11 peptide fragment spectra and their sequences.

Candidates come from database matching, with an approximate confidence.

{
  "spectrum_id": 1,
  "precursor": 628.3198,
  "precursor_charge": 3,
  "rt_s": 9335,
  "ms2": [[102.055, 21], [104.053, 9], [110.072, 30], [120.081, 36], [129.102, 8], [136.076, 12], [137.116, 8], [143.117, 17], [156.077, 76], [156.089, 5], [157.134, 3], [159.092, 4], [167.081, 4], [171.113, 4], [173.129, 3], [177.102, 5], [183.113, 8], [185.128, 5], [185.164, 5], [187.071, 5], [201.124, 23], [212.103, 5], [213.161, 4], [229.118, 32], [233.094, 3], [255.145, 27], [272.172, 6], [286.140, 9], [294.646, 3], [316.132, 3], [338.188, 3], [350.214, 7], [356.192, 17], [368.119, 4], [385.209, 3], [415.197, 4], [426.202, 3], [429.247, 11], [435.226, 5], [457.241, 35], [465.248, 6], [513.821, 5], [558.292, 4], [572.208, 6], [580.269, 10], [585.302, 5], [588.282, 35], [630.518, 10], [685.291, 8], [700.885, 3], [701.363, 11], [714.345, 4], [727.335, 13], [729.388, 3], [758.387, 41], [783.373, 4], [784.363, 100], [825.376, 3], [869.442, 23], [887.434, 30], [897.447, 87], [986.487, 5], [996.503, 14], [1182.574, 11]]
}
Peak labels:
- 102.055: immonium E
- 104.053: immonium M
- 110.072: immonium H
- 120.081: immonium F
- 143.117: internal GI-CO
- 156.077: y1
- 171.113: internal GI
- 173.129: internal TV-CO
- 183.113: internal TV-H2O
- 185.164: a2
- 187.071: internal EG
- 201.124: internal TV
- 213.161: b2
- 229.118: internal VE
- 233.094: internal MT
- 255.145: y2
- 286.140: internal VEG
- 294.646: y5++
- 338.188: y3-H2O
- 350.214: b3
- 356.192: y3
- 368.119: internal HDN[Deamidated]
- 457.241: y4
- 465.248: b4
- 580.269: b5
- 588.282: y5
- 701.363: y6
- 727.335: b6
- 758.387: y7
- 784.363: b7
- 887.434: y8
- 897.447: b8
- 986.487: y9
- 996.503: b9
- 1182.574: b11
ID: VIHDN[Deamidated]FGIVEGLMTTVH
Probability: 99%
Monoisotopic mass: 1881.9295 Da
Precursor mass error: +4.3 ppm

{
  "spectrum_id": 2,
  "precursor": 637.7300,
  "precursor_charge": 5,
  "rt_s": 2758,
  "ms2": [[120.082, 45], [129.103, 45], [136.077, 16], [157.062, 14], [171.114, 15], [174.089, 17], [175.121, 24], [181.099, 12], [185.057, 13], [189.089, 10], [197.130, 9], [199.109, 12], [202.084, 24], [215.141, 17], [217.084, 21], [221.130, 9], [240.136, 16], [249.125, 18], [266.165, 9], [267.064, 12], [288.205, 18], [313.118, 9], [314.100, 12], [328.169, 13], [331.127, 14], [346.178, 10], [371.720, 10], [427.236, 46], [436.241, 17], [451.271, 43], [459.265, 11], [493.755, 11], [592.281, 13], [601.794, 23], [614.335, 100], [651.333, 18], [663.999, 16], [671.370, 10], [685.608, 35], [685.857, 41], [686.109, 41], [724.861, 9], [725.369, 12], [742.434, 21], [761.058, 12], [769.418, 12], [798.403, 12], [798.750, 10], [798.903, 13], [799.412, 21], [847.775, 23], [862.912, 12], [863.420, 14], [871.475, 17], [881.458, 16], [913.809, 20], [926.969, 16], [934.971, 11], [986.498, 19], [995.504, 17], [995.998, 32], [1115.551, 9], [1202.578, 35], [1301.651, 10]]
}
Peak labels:
- 120.082: immonium F
- 136.077: immonium Y
- 175.121: y1
- 189.089: internal SE-CO
- 217.084: internal SE
- 266.165: internal KH
- 288.205: y2
- 371.720: y5++
- 427.236: y6-H2O++
- 436.241: y6++
- 451.271: y3
- 493.755: y7++
- 601.794: y9++
- 614.335: y4
- 651.333: y10++
- 663.999: y15+++
- 724.861: y11++
- 725.369: y11++ isotope
- 742.434: y5
- 798.403: y12++
- 798.903: y12++ isotope
- 799.412: y12++ 2nd isotope
- 862.912: y13++
- 863.420: y13++ isotope
- 871.475: y6
- 926.969: y14++
- 986.498: y7
- 995.504: y15++
- 995.998: y15++ isotope
- 1115.551: y8
- 1202.578: y9
- 1301.651: y10
ID: [Acetyl]-QLVQRAAEEKHKEFFVSEDEKYYLR
Probability: 99%
Monoisotopic mass: 3183.5989 Da
Precursor mass error: +4.6 ppm

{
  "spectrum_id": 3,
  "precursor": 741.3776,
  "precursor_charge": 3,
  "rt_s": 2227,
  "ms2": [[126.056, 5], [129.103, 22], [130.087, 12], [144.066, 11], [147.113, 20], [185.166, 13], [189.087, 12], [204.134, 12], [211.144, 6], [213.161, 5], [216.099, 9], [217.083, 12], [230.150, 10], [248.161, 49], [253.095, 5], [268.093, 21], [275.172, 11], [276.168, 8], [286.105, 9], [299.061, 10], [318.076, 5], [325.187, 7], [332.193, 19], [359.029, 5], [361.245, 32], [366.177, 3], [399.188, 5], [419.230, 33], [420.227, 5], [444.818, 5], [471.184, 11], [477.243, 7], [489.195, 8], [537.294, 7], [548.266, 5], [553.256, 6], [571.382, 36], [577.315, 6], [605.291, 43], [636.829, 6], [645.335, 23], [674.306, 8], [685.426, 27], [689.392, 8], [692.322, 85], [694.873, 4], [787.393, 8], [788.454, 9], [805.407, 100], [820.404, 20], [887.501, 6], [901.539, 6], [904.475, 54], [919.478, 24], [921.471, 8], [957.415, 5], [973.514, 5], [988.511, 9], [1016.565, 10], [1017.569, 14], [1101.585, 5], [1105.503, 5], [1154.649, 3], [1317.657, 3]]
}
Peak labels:
- 129.103: y1-H2O
- 130.087: y1-NH3
- 147.113: y1
- 185.166: internal IV-CO
- 189.087: internal DT-CO
- 204.134: y2
- 213.161: internal IV
- 216.099: internal SGA
- 217.083: internal DT
- 275.172: y3
- 332.193: y4
- 419.230: y5
- 548.266: y6
- 605.291: y7
- 674.306: y8-H2O
- 692.322: y8
- 787.393: y9-H2O
- 805.407: y9
- 904.475: y10
- 1017.569: y11
ID: [Acetyl]-MKRRSKDTC[Carbamidomethyl]IVISGESGAGK
Probability: 90%
Monoisotopic mass: 2221.1307 Da
Precursor mass error: -8.9 ppm

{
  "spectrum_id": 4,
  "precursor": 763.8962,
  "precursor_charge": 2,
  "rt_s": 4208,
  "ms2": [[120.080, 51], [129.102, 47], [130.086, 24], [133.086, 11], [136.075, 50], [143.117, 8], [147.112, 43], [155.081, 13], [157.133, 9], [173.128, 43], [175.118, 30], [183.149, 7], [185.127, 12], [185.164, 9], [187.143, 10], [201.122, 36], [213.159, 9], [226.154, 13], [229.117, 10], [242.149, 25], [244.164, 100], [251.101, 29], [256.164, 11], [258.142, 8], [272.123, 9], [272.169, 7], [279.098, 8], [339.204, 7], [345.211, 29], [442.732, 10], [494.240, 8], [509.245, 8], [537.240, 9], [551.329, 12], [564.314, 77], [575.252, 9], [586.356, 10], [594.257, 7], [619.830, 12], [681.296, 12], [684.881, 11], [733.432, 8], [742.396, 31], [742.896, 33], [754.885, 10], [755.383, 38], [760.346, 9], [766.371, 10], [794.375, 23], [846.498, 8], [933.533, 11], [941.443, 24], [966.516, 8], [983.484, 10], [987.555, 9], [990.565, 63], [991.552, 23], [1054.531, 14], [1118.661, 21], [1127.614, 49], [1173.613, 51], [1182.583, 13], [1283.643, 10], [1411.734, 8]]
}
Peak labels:
- 120.080: immonium F
- 129.102: y1-H2O
- 130.086: y1-NH3
- 147.112: y1
- 173.128: internal SL-CO
- 201.122: internal SL
- 226.154: y2-H2O
- 242.149: internal LQ
- 244.164: y2
- 258.142: internal GSL
- 272.123: b2
- 345.211: y3
- 509.245: a4
- 537.240: b4
- 564.314: y10++
- 586.356: y5
- 594.257: b5
- 619.830: y11-NH3++
- 681.296: b6
- 684.881: y12++
- 733.432: y6
- 754.885: parent-H2O++
- 755.383: parent-NH3++
- 794.375: b7
- 846.498: y7
- 933.533: y8
- 941.443: b8
- 990.565: y9
- 1054.531: b9
- 1127.614: y10
- 1182.583: b10
- 1283.643: b11
ID: [Carbamyl]-DLQHGSLFLQTPK
Probability: 99%
Monoisotopic mass: 1525.7889 Da
Precursor mass error: -7.2 ppm

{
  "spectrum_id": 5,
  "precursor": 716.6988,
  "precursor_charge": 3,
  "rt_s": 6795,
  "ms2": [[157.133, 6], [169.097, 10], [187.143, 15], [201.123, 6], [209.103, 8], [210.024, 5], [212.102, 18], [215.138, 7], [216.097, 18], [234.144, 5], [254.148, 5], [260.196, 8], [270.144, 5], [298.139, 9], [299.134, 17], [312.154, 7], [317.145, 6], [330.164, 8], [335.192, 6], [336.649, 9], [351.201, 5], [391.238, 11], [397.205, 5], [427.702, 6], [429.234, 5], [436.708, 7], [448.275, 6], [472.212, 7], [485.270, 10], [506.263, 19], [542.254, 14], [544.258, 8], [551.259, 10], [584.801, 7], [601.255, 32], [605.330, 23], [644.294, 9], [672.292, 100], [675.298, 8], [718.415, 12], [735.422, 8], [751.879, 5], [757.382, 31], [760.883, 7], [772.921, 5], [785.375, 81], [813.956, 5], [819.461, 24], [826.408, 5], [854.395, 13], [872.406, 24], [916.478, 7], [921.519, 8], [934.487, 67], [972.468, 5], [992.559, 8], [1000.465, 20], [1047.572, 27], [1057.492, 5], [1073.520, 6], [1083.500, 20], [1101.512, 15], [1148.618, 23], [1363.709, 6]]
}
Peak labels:
- 187.143: internal TI-CO
- 201.123: internal IS
- 215.138: internal TI
- 216.097: internal SQ
- 260.196: y2
- 299.134: internal SQT-H2O
- 312.154: internal TID-H2O
- 317.145: internal SQT
- 330.164: internal TID
- 336.649: b6++
- 351.201: y6-NH3++
- 391.238: y3
- 427.702: b8-H2O++
- 429.234: internal DTIV
- 436.708: b8++
- 472.212: b4
- 506.263: y4
- 542.254: b10-H2O++
- 551.259: b10++
- 601.255: b5
- 605.330: y5
- 644.294: a6
- 672.292: b6
- 718.415: y6
- 757.382: a7
- 785.375: b7
- 819.461: y7
- 854.395: b8-H2O
- 872.406: b8
- 916.478: y8-H2O
- 934.487: y8
- 972.468: a9
- 1000.465: b9
- 1047.572: y9
- 1073.520: a10
- 1083.500: b10-H2O
- 1101.512: b10
- 1148.618: y10
- 1363.709: y12
ID: RDAEEAISQTIDTIVDMIK
Probability: 99%
Monoisotopic mass: 2147.0780 Da
Precursor mass error: -1.6 ppm

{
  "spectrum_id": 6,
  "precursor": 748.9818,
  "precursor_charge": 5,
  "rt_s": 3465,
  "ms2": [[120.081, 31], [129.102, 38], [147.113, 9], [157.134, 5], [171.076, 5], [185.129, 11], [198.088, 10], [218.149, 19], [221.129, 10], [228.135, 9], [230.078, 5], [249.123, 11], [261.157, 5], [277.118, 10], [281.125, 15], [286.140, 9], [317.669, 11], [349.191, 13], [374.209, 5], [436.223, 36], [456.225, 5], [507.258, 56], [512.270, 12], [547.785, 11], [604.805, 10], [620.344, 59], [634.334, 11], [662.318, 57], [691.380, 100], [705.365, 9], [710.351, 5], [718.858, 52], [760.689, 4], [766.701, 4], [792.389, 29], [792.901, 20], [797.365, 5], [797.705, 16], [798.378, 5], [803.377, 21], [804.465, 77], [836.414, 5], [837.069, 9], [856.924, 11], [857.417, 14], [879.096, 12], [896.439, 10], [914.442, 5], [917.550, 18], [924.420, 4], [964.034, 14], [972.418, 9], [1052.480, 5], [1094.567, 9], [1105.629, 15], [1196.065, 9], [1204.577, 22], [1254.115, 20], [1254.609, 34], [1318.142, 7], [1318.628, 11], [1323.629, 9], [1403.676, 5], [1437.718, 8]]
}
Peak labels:
- 120.081: immonium F
- 129.102: a2
- 147.113: y1
- 157.134: internal LA-CO
- 185.129: internal LA
- 218.149: y2
- 228.135: internal QV
- 230.078: internal ND
- 249.123: internal FE-CO
- 277.118: internal FE
- 317.669: b6++
- 349.191: y3
- 374.209: b7++
- 436.223: y4
- 507.258: y5
- 512.270: b9++
- 547.785: b10++
- 604.805: b11++
- 620.344: y6
- 634.334: b6
- 662.318: b12++
- 691.380: y7
- 710.351: b13-NH3++
- 718.858: b13++
- 760.689: b20+++
- 792.389: b14++
- 803.377: b21+++
- 804.465: y8
- 836.414: b22+++
- 856.924: b15++
- 879.096: b23+++
- 917.550: y9
- 1094.567: b10
- 1105.629: y11
- 1196.065: b21-NH3++
- 1204.577: b21++
- 1254.115: b22++
- 1254.609: b22++ isotope
- 1318.142: b23++
- 1323.629: b12
- 1403.676: b25-NH3++
ID: GVKPHDIFEANDLFENTNHTQVQSTLLALASMAK as its M+1 isotope
Probability: 90%
Monoisotopic mass: 3738.8676 Da

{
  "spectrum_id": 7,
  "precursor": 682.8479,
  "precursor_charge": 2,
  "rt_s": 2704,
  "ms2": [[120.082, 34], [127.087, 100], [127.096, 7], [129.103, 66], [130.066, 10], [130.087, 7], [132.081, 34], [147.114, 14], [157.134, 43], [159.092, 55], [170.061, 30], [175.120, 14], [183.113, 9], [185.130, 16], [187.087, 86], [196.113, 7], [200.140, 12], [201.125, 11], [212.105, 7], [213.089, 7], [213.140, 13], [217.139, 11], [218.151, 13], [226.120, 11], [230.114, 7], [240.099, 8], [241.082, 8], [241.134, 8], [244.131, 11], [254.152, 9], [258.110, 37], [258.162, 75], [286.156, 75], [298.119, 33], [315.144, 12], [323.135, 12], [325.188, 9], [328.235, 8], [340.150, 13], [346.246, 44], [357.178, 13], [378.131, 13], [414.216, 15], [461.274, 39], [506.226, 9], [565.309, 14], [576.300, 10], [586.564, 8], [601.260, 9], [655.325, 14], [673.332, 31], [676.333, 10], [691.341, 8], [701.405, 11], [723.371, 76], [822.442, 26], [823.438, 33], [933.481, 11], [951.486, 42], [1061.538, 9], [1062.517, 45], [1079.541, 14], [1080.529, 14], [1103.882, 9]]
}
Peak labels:
- 120.082: immonium F
- 129.103: y1-H2O
- 130.087: y1-NH3
- 147.114: y1
- 159.092: immonium W
- 200.140: y2-H2O
- 201.125: y2-NH3
- 218.151: y2
- 230.114: internal QE-CO
- 240.099: internal QE-H2O
- 244.131: internal DK
- 258.110: internal QE
- 258.162: a2
- 286.156: b2
- 315.144: internal WQ
- 328.235: y3-H2O
- 346.246: y3
- 357.178: internal QEV
- 378.131: internal FDD
- 414.216: b3
- 461.274: y4
- 506.226: internal FDDK
- 576.300: y5
- 723.371: y6
- 822.442: y7
- 933.481: y8-H2O
- 951.486: y8
- 1061.538: y9-H2O
- 1062.517: y9-NH3
- 1079.541: y9
ID: VWQEVFDDKAK
Probability: 99%
Monoisotopic mass: 1363.6772 Da
Precursor mass error: +3.0 ppm

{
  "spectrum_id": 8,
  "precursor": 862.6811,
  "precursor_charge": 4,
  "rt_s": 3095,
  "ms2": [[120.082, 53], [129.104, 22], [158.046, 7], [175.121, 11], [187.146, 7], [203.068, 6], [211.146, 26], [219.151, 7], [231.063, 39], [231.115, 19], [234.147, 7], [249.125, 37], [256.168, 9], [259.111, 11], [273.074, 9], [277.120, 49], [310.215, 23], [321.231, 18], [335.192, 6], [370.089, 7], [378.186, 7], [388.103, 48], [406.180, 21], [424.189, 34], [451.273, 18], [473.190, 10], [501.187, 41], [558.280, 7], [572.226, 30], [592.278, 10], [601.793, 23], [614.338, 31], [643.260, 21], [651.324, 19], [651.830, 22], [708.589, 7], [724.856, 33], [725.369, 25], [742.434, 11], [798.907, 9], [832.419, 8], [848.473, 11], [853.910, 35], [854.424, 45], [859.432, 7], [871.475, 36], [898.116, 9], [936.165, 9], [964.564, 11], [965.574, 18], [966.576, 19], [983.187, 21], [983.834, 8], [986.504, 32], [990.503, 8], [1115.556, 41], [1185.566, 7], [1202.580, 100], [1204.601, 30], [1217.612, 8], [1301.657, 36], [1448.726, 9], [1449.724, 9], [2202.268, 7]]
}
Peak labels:
- 120.082: immonium F
- 175.121: y1
- 406.180: a3
- 424.189: internal EFF
- 451.273: y3
- 558.280: y8++
- 601.793: y9++
- 614.338: y4
- 651.324: y10++
- 651.830: y10++ isotope
- 724.856: y11++
- 742.434: y5
- 853.910: y13-H2O++
- 871.475: y6
- 986.504: y7
- 1115.556: y8
- 1185.566: y9-NH3
- 1202.580: y9
- 1301.657: y10
- 1448.726: y11
- 1449.724: y11 isotope
ID: [Carbamyl]-FDQLVQRAAEEKHKEFFVSEDEKYYLR
Probability: 90%
Monoisotopic mass: 3446.6895 Da
Precursor mass error: +1.7 ppm

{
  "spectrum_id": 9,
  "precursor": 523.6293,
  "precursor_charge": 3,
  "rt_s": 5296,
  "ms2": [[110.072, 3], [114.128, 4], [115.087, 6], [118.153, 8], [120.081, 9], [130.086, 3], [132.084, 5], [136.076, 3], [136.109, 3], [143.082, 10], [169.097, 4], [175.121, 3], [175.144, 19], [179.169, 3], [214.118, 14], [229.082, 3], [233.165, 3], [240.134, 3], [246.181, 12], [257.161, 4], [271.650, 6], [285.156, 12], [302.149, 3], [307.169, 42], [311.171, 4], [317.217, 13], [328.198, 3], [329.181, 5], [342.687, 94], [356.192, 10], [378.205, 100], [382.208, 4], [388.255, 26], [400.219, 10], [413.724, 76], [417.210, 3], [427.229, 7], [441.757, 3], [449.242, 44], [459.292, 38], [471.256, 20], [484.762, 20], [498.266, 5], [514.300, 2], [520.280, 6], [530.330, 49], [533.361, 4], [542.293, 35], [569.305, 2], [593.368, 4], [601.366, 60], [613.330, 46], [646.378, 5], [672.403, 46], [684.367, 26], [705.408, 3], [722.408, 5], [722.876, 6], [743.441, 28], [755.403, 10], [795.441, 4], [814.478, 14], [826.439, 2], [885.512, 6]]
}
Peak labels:
- 175.121: y1
- 388.255: y3
- 459.292: y4
- 514.300: y12++
- 530.330: y5
- 601.366: y6
- 672.403: y7
- 743.441: y8
- 814.478: y9
- 885.512: y10
ID: [Carbamyl]-RRSVAAAAAAAAARGR
Probability: 90%
Monoisotopic mass: 1567.8768 Da
Precursor mass error: -6.8 ppm

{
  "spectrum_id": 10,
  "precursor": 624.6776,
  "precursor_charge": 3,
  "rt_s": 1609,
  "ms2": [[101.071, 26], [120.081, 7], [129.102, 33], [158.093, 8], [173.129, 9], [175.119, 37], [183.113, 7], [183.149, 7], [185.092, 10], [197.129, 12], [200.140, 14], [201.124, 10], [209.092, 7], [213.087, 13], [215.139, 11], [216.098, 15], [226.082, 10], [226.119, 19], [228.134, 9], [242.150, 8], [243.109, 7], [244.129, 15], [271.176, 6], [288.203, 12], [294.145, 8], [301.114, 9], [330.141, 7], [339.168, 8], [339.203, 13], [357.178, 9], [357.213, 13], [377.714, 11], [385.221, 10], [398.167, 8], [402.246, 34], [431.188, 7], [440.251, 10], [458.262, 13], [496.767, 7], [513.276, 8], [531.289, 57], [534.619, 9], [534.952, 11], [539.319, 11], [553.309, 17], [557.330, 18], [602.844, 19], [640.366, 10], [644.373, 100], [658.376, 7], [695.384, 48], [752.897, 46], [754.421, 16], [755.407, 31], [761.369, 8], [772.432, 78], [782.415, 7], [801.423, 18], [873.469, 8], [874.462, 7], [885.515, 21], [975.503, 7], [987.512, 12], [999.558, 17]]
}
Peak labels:
- 101.071: immonium Q
- 158.093: y1-NH3
- 173.129: internal TV-CO
- 175.119: y1
- 183.113: internal TV-H2O
- 197.129: internal LT-H2O
- 200.140: internal NL-CO
- 201.124: internal TV
- 215.139: internal LT
- 216.098: internal SQ
- 226.119: b2-H2O
- 228.134: internal NL
- 242.150: internal LQ
- 243.109: internal QN
- 244.129: b2
- 271.176: y2-NH3
- 288.203: y2
- 330.141: internal SQN
- 339.168: internal LEN-H2O
- 339.203: b3-H2O
- 357.178: internal LEN
- 357.213: b3
- 377.714: y6-H2O++
- 385.221: y3-NH3
- 402.246: y3
- 431.188: internal TSQN
- 440.251: b4-H2O
- 458.262: b4
- 513.276: y4-H2O
- 531.289: y4
- 539.319: b5-H2O
- 557.330: b5
- 640.366: b6-H2O
- 644.373: y5
- 658.376: b6
- 754.421: y6-H2O
- 755.407: y6-NH3
- 772.432: y6
- 873.469: b8
- 885.515: y7
- 987.512: b9
- 999.558: y8
ID: DKLTVTSQNLQLENLR
Probability: 99%
Monoisotopic mass: 1871.0112 Da
Precursor mass error: -0.1 ppm

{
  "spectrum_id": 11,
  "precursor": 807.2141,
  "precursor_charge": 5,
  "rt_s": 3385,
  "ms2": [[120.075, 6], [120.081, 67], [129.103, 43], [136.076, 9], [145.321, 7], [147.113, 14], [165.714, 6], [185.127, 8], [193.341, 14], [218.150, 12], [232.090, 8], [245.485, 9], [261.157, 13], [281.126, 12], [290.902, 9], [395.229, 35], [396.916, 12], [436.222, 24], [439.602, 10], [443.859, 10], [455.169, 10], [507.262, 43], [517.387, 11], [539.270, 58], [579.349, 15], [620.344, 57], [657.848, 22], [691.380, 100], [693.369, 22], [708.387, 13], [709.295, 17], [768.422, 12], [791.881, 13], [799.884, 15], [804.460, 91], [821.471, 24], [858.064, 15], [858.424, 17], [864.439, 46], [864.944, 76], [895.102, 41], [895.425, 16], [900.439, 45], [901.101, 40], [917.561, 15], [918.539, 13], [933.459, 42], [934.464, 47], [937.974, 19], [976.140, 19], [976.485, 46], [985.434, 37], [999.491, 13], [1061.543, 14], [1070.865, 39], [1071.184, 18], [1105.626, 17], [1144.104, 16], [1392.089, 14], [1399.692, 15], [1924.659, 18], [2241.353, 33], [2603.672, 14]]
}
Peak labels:
- 120.081: immonium F
- 129.103: y1-H2O
- 136.076: immonium Y
- 147.113: y1
- 185.127: internal LA
- 218.150: y2
- 436.222: y4
- 507.262: y5
- 620.344: y6
- 657.848: b11++
- 691.380: y7
- 693.369: b12++
- 804.460: y8
- 864.439: b15++
- 864.944: b15++ isotope
- 900.439: b23+++
- 917.561: y9
- 933.459: b24+++
- 937.974: b16++
- 976.140: b25+++
- 1105.626: y11
- 1399.692: b24++
ID: KYGVKPHDIFEANDLFENTNHTQVQSTLLALASMAK as its M+1 isotope
Probability: 90%
Monoisotopic mass: 4030.0259 Da

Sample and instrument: The sample originates from Homo sapiens. Precursor fragmentation: HCD.